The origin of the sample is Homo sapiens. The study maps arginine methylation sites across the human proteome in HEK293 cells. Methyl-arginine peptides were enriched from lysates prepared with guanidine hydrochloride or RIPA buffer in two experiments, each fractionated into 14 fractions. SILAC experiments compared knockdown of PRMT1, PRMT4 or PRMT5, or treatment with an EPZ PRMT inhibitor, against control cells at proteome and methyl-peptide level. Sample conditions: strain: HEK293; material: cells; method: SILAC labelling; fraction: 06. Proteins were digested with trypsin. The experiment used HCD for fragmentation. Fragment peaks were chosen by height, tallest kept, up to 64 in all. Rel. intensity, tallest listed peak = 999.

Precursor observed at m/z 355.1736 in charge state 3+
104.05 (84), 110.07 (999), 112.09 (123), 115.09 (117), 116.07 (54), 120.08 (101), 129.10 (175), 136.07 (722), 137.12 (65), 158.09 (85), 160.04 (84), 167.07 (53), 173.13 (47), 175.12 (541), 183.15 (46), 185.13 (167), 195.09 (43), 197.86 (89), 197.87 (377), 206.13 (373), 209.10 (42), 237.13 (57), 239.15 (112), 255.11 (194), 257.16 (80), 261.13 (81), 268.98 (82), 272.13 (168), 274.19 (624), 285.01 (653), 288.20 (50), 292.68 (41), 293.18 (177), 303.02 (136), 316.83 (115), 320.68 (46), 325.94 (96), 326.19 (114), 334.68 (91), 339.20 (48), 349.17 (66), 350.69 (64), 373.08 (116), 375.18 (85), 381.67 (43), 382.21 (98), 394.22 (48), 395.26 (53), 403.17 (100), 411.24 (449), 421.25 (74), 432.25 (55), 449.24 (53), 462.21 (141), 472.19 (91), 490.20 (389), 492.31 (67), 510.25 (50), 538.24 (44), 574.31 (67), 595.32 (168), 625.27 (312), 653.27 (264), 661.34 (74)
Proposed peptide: DRMSYHVR (prob. 99%)
Elemental formula: C44H70N16O13S; Monoisotopic mass: 1062.5029 Da; Precursor error: -3.7 ppm; Intensity explained: 61%; Precursor neutral mass: 1062.499 Da; Order not shown by the fragments: none
Fragment ions: 110.07 (imm. H); 136.07 (imm. Y); 274.19 (y2); 175.12 (y1); 411.24 (y3); 490.20 (b4); 206.13 (y3++); 625.27 (a5); 653.27 (b5); 255.11 (b2-NH3); 272.13 (b2); 462.21 (a4); 112.09 (imm. R-NH3); 316.83 (y7+++); 403.17 (b3); 472.19 (b4-H2O); 158.09 (y1-NH3); 375.18 (a3); 104.05 (imm. M); 257.16 (y2-NH3); 661.34 (y5); 574.31 (y4); 349.17 (precursor-H2O+++); 237.13 (HV internal); 394.22 (y3-NH3); 538.24 (RMSY internal)